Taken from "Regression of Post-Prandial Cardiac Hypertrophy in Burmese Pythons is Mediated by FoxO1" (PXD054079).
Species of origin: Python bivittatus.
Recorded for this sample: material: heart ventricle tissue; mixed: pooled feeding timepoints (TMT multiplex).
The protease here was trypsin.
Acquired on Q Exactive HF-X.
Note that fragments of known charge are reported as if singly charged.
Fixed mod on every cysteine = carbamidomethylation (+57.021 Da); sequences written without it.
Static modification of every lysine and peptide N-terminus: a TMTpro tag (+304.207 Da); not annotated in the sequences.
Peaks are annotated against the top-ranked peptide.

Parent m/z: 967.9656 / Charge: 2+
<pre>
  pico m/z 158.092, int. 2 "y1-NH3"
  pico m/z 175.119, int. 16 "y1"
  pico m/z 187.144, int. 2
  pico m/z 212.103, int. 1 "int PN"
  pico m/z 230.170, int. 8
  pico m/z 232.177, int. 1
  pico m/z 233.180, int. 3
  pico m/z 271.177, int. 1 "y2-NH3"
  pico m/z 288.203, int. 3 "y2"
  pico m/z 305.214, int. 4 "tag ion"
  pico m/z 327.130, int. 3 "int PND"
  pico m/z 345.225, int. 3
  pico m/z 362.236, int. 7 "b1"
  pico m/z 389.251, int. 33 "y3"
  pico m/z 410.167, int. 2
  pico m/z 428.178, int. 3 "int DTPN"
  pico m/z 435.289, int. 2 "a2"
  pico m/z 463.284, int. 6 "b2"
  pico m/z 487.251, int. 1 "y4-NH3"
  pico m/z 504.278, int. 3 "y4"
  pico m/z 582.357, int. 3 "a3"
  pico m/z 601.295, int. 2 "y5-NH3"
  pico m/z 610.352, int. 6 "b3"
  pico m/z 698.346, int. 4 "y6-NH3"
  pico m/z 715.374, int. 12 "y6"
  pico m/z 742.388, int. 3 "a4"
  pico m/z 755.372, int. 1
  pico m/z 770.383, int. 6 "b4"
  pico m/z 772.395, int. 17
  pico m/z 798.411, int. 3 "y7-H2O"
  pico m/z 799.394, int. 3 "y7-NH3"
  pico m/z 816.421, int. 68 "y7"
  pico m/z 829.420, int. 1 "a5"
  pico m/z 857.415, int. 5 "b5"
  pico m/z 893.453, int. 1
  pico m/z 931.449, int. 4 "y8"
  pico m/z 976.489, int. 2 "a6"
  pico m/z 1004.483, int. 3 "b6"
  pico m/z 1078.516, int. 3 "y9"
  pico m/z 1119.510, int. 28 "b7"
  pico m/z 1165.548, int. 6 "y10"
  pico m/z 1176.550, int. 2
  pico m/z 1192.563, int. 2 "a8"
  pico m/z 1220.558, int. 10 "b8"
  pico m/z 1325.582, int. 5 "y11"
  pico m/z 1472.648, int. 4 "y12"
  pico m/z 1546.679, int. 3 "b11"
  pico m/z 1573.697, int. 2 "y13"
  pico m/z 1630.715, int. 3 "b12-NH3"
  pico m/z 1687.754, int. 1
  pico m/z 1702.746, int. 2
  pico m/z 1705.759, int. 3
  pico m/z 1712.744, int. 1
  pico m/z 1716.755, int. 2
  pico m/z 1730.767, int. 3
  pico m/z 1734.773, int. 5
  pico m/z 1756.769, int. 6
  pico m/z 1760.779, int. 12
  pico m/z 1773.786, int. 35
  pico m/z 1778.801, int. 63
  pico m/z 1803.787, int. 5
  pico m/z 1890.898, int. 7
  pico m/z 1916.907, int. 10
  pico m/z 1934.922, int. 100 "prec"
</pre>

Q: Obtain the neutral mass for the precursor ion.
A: 1933.917 Da. Working: subtract the proton mass 1.00728 from the m/z, then multiply by 2.

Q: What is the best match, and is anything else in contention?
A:
  GTFCSFDTPNDTIR [near certain, 99%]

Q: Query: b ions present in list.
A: b1, b2, b3, b4, b5, b6, b7, b8 and b11.